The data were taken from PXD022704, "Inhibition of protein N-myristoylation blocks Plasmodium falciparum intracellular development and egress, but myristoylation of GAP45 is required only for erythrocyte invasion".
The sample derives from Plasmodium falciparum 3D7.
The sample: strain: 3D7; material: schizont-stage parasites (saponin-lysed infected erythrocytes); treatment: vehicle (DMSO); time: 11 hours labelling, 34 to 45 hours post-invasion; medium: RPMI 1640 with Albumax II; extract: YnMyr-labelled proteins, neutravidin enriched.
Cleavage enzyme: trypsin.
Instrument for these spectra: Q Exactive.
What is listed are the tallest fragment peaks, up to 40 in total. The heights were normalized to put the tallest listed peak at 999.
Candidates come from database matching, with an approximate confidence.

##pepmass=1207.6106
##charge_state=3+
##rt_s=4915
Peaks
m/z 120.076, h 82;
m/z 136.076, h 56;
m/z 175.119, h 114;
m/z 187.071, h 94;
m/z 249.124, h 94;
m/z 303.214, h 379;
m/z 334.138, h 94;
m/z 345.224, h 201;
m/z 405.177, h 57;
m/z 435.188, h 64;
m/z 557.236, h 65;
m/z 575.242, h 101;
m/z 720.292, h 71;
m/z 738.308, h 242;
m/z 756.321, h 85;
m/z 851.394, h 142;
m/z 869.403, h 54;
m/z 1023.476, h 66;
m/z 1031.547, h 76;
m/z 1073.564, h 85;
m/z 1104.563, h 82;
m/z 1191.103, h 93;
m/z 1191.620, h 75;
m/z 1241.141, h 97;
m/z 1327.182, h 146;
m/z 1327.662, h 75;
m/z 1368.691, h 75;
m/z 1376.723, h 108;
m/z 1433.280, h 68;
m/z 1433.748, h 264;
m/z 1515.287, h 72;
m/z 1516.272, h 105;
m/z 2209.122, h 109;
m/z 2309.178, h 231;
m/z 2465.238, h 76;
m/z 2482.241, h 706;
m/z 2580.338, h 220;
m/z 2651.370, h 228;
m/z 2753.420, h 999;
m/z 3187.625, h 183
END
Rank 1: GEFTGTYITAVTATSNEIKESPLHGTQNTINK[+42.0106]R
Probability correct: 15%
Competing matches: GEFTGTYITAVTATSNEIK[+42.0106]ESPLHGTQNTINKR 15%; something else 70%
Observed mass: 3619.810 Da
What each peak is, taking the likeliest candidate:
ion	m/z
y1	175.119
y2	345.224
y9	1073.564
y19(2+)	1104.563
y20	2309.178
y22(2+)	1241.141
y23	2580.338
y24	2651.370
y25(2+)	1376.723
b2	187.071
b3	334.138
b4	435.188
b7	756.321
b8	869.403
b6-H2O	575.242
b7-H2O	738.308
b8-H2O	851.394
b10-H2O	1023.476
Y immonium	136.076